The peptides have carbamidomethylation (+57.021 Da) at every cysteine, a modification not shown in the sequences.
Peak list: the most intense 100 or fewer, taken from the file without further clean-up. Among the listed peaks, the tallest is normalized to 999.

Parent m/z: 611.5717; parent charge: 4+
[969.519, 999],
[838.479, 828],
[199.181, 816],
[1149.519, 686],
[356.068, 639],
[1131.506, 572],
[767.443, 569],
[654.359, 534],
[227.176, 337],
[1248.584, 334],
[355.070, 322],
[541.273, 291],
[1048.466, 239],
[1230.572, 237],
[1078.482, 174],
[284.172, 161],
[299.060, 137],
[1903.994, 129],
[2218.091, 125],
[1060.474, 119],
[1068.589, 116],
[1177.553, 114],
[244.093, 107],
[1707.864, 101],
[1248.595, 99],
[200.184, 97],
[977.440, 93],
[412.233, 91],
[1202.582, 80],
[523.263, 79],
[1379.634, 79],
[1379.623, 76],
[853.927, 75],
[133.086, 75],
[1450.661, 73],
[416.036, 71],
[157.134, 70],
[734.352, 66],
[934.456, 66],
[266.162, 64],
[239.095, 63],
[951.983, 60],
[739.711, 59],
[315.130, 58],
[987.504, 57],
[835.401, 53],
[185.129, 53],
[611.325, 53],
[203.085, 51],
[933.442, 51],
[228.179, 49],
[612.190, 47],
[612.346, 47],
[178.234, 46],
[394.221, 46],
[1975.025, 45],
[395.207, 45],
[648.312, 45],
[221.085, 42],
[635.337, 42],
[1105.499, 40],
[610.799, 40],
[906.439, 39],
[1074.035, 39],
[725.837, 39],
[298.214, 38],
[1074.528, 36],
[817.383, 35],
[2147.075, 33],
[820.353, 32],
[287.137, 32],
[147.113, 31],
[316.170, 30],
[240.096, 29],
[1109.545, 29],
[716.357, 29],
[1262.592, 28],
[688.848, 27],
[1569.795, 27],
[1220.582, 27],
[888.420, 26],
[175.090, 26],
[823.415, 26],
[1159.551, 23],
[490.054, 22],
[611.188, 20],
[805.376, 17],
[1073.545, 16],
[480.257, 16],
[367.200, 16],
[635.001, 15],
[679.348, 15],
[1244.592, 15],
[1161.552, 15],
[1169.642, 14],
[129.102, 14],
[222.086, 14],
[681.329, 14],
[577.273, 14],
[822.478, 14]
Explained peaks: 129.102 -> y1-H2O | 147.113 -> y1 | 157.134 -> int(LA-CO) | 175.090 -> int(MA-CO) | 185.129 -> int(LA) | 199.181 -> a2 | 200.184 -> a2 iso1 | 203.085 -> int(MA) | 227.176 -> b2 | 228.179 -> b2 iso1 | 244.093 -> int(AGD) | 266.162 -> y2-H2O | 284.172 -> y2 | 298.214 -> b3 | 315.130 -> int(AGDA) | 316.170 -> int(MAL) | 394.221 -> y3-H2O | 395.207 -> y3-NH3 | 412.233 -> y3 | 523.263 -> y4-H2O | 541.273 -> y4 | 635.001 -> y17 3+ | 654.359 -> y5 | 679.348 -> b14-H2O 2+ | 739.711 -> y21 3+ | 767.443 -> y6 | 838.479 -> y7 | 853.927 -> y15 2+ | 951.983 -> y17 2+ | 969.519 -> y8 | 987.504 -> y18 2+ | 1068.589 -> y9 | 1073.545 -> y20 2+ | 1169.642 -> y10 | 1569.795 -> y14
Assignment: LLAGDAPVHGDLDTVMALIEQHK
Match confidence: almost certain
Other candidates: none
Modified residues: none | Elemental formula: C107H175N29O34S | Matched intensity: 50% | Backbone bonds with an ion: 16 of 22 | Protein match: Uncharacterized protein LOC113494126 isoform X1 (LOC113494126, A0A7E5VIJ3) | Position in protein: 8386-8408 | Species: Trichoplusia ni

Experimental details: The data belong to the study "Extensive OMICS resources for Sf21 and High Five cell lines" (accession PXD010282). Species in the dataset: Spodoptera frugiperda and Trichoplusia ni. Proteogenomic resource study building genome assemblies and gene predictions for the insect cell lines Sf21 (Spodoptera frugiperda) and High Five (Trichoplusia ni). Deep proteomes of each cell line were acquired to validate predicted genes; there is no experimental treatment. Experimental condition: strain: High Five; material: cells; extract: tryptic peptides, high pH reversed-phase prefractionated; method: MaxQuant Andromeda peak list, HCD FTMS. Digestion: trypsin. Note that fragments of known charge are reported as if singly charged.